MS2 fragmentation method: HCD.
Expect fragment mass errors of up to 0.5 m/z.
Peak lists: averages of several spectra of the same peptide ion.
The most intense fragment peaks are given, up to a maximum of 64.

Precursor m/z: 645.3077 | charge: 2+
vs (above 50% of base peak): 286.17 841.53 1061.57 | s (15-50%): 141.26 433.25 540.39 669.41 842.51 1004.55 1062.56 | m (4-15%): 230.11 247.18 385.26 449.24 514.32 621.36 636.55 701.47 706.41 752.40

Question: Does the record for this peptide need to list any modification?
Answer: No modifications to list.

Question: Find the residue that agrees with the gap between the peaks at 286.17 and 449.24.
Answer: Difference 163.07, in line with tyrosine (Y) (residue mass 163.06).

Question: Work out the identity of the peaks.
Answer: 540.39: y4, 669.41: y5 +E, 841.53: y7 +TA, 1004.55: y8 +Y, 1061.57: y9 +G, 286.17: b3 +DLG, 449.24: b4 +Y, 621.36: b6 +TA, 636.55: precursor-H2O²⁺, 842.51: y7 iso1, 1062.56: y9 iso1

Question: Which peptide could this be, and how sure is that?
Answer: DLGYTAEMVYK, probability 0.99